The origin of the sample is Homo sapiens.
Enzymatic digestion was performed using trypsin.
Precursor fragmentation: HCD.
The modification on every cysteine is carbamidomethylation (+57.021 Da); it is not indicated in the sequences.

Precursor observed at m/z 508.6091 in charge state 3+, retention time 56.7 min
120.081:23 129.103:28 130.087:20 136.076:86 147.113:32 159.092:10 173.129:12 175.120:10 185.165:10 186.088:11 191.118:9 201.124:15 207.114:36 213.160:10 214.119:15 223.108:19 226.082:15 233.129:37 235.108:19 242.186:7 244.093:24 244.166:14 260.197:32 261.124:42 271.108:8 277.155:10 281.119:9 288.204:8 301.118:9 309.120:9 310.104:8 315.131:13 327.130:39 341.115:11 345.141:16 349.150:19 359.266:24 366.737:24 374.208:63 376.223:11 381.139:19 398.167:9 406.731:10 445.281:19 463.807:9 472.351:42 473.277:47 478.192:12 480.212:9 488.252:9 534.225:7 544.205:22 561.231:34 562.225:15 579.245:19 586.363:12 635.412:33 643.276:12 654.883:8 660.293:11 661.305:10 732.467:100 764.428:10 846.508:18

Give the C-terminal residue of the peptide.
Lysine, written K.

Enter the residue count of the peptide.
Peptide length = 13 residues.

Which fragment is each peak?
m/z 129.103: y1-H2O+
m/z 130.087: y1-NH3+
m/z 136.076: immonium Y
m/z 147.113: y1+
m/z 173.129: internal TV-CO
m/z 185.165: internal LV-CO
m/z 186.088: internal AN
m/z 201.124: internal TV
m/z 207.114: a2+
m/z 213.160: internal LV
m/z 214.119: internal VN
m/z 226.082: internal NE-H2O
m/z 233.129: internal PY-CO
m/z 235.108: b2+
m/z 242.186: y2-H2O+
m/z 244.093: internal NE
m/z 260.197: y2+
m/z 261.124: internal PY
m/z 277.155: internal YL
m/z 315.131: internal ANE
m/z 327.130: internal NET-H2O
m/z 345.141: internal NET
m/z 349.150: b3+
m/z 359.266: y3+
m/z 366.737: y6++
m/z 374.208: internal PYL
m/z 376.223: internal YLV
m/z 472.351: y4+
m/z 473.277: internal PYLV
m/z 478.192: b4+
m/z 488.252: internal NPYL
m/z 561.231: b5-H2O+
m/z 579.245: b5+
m/z 586.363: internal PYLVI
m/z 635.412: y5+
m/z 660.293: b6-H2O+
m/z 732.467: y6+
m/z 846.508: y7+

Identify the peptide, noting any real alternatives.
YANETVNPYLVIK
Confidence: very high